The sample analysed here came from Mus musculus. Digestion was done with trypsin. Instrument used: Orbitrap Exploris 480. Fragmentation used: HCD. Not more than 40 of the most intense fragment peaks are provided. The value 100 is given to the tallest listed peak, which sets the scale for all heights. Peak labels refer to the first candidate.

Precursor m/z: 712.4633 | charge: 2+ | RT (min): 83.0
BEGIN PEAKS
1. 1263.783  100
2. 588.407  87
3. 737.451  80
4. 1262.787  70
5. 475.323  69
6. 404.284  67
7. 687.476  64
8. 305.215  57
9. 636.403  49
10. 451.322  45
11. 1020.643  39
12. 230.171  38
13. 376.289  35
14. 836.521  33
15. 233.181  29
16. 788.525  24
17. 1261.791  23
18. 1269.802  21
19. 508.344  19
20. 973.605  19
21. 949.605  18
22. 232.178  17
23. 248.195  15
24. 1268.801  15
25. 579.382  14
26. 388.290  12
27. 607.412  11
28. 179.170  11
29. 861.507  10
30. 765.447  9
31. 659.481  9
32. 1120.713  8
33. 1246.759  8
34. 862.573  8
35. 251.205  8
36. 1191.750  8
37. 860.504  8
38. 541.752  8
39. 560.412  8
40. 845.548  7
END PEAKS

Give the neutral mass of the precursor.
Mass (neutral) 1422.912 Da, computed as (m/z − 1.00728) × 2.

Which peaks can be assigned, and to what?
451.322,y1+ +K[+304.2071]
579.382,y2+ +Q
636.403,y3+ +G
737.451,y4+ +T
836.521,y5+ +V
949.605,y6+ +L
1020.643,y7+ +A
404.284,b1+ +[+304.2071]-V
475.323,b2+ +A
588.407,b3+ +L
687.476,b4+ +V
788.525,b5+ +T
845.548,b6+ +G
973.605,b7+ +Q
376.289,a1+
560.412,a3+
659.481,a4+
305.215,tag ion

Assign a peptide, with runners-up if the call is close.
[+304.2071]-VALVTGQK[+304.2071]
How sure: 0.99
Not ruled out: n/a

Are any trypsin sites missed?
Zero.

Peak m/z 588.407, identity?
Identity of m/z 588.407: b3+ - the first 3 residues (VAL), charge 1+.